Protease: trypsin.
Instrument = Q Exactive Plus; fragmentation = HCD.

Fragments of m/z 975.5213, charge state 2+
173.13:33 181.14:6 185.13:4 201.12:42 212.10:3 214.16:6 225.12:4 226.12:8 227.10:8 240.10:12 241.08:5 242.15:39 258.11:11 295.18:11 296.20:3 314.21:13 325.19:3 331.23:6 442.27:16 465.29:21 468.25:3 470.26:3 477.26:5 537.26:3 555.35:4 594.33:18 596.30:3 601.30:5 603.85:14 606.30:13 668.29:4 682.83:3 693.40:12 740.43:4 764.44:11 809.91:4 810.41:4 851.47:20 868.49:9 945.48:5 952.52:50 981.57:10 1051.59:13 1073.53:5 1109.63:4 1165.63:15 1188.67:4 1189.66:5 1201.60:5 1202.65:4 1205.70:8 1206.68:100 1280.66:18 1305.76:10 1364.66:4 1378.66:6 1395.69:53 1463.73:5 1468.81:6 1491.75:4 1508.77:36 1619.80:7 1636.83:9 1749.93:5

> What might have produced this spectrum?
TVLQIDDNVTSAVEGINR[+6.0201]
Reliability: 99%

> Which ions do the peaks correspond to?
m/z 173.13: a2
m/z 181.14: y1
m/z 201.12: b2
m/z 214.16: LQ-CO internal
m/z 242.15: LQ internal
m/z 295.18: y2
m/z 296.20: b3-H2O
m/z 314.21: b3
m/z 442.27: b4
m/z 465.29: y4
m/z 468.25: y9-NH3 2+
m/z 470.26: LQID internal
m/z 555.35: b5
m/z 594.33: y5
m/z 693.40: y6
m/z 764.44: y7
m/z 809.91: y15-H2O 2+
m/z 810.41: y15-NH3 2+
m/z 851.47: y8
m/z 952.52: y9
m/z 1051.59: y10
m/z 1165.63: y11
m/z 1280.66: y12
m/z 1378.66: y13-NH3
m/z 1395.69: y13
m/z 1491.75: y14-NH3
m/z 1508.77: y14
m/z 1619.80: y15-NH3
m/z 1636.83: y15